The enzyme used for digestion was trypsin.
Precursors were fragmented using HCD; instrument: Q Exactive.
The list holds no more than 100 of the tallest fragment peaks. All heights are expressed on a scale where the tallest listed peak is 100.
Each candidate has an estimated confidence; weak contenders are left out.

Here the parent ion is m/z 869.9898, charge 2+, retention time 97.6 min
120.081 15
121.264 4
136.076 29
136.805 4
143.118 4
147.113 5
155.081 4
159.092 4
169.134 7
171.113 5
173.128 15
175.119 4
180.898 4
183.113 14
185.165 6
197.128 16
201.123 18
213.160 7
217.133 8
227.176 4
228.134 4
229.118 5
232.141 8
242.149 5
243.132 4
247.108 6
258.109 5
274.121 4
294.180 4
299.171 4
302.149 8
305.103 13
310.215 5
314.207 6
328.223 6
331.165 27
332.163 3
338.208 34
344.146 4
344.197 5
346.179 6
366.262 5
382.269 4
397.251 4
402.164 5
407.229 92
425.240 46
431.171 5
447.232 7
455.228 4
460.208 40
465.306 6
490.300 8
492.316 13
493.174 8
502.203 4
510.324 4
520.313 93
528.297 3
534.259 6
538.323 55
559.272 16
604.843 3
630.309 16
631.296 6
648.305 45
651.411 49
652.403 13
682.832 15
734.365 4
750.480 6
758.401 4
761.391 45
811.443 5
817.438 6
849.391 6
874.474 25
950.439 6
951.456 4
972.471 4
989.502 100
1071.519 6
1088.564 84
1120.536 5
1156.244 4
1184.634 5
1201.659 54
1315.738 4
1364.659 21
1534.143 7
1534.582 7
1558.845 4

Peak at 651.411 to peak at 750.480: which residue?
Here the gap is 99.069, a match for valine (V) with its residue mass of 99.068.

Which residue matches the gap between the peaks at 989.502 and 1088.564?
Peak-to-peak difference 99.062; matches valine (V), residue mass 99.068.

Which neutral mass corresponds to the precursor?
Neutral mass: 1737.965 Da; formula: (m/z − 1.00728) × 2.

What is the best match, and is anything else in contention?
(-17.03)-QILSLLVDIINSTNGR
Confidence: 99%

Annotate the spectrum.
175.119 [y1 +R]; 232.141 [y2 +G]; 346.179 [y3 +N]; 447.232 [y4 +T]; 534.259 [y5 +S]; 648.305 [y6 +N]; 761.391 [y7 +I]; 874.474 [y8 +I]; 989.502 [y9 +D]; 1088.564 [y10 +V]; 1201.659 [y11 +L]; 338.208 [b3 +(-17.03)-QIL]; 425.240 [b4 +S]; 538.323 [b5 +L]; 651.411 [b6 +L]; 750.480 [b7 +V]; 972.471 [y9-17]; 1184.634 [y11-17]; 407.229 [b4-18]; 520.313 [b5-18]; 197.128 [a2]; 310.215 [a3]; 173.128 [internal LS-28]; 183.113 [internal LS-18]; 185.165 [internal LV-28]; 201.123 [internal LS]; 213.160 [internal LV]; 227.176 [internal IL]; 228.134 [internal IN]; 229.118 [internal DI]; 314.207 [internal ILS]

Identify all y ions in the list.
y1, y2, y3, y4, y5, y6, y7, y8, y9, y10 and y11.

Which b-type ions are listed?
b3, b4, b5, b6 and b7.

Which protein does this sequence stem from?
TOG domain-containing protein (PSYICH_LOCUS787, A0A9P0G645), residues 578 to 593.